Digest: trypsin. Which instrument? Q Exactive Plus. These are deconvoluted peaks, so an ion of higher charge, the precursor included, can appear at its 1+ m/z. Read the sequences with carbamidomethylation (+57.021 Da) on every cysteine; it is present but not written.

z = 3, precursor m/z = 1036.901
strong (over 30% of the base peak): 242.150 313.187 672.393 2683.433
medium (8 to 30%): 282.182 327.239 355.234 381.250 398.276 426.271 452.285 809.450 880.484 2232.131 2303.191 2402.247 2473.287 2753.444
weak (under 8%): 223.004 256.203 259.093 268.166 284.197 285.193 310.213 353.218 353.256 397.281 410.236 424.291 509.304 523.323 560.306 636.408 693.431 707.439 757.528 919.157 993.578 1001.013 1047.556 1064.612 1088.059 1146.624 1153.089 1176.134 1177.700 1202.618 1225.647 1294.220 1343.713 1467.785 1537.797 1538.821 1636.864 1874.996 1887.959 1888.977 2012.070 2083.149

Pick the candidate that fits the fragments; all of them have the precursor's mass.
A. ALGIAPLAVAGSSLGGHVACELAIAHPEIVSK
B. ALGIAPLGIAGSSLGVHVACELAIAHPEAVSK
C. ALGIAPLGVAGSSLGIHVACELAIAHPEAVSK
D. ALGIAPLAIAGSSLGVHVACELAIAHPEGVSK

Candidate A. Matches among the b and y ions: 22 for A, 13 for B, 8 for C and 9 for D.

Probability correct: 99%
Fragment annotation:
mz,ion
2683.433,y27
672.393,y6
242.150,b3
2303.191,y23
327.239,a4
398.276,a5
2402.247,y24
2232.131,y22
426.271,b5
2473.287,y25
355.234,b4
880.484,y8
809.450,y7
282.182,IAP internal
381.250,PLAV internal
452.285,PLAVA internal
353.218,APLA internal
1537.797,y14
523.323,b6
1064.612,y10
1177.700,y11
636.408,b7
993.578,y9
707.439,b8
1088.059,y21 2+
1636.864,y15
1887.959,y18
1001.013,y19 2+
284.197,LGI internal
509.304,PLAVAG internal